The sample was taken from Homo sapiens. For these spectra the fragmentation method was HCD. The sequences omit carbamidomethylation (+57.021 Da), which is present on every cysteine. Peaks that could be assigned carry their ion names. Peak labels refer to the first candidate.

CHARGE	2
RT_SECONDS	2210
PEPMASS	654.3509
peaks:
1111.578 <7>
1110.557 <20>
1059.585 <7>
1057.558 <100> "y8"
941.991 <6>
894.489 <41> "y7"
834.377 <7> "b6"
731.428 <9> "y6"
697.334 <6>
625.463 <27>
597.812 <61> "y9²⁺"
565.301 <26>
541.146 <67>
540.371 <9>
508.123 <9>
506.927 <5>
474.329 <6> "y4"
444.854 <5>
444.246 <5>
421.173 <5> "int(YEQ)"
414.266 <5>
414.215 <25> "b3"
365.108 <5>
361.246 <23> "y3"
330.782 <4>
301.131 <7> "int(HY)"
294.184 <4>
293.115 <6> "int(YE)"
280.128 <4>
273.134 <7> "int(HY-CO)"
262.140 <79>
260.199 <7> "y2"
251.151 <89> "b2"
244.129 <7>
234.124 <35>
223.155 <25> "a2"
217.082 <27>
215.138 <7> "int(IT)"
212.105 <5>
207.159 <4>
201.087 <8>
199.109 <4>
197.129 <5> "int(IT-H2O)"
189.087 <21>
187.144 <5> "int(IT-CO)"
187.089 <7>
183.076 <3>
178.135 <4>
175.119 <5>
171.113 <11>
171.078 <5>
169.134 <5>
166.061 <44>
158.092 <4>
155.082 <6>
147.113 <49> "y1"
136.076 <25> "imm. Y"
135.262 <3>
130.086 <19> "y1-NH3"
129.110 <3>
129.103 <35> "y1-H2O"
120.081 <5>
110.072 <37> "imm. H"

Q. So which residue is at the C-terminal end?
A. K = lysine.

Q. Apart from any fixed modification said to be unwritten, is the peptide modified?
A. None.

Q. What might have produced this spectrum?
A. IHYYEQITLK (prob. 99%)

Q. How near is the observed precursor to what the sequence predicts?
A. m/z (calc) = 654.3533; error = -3.7 ppm.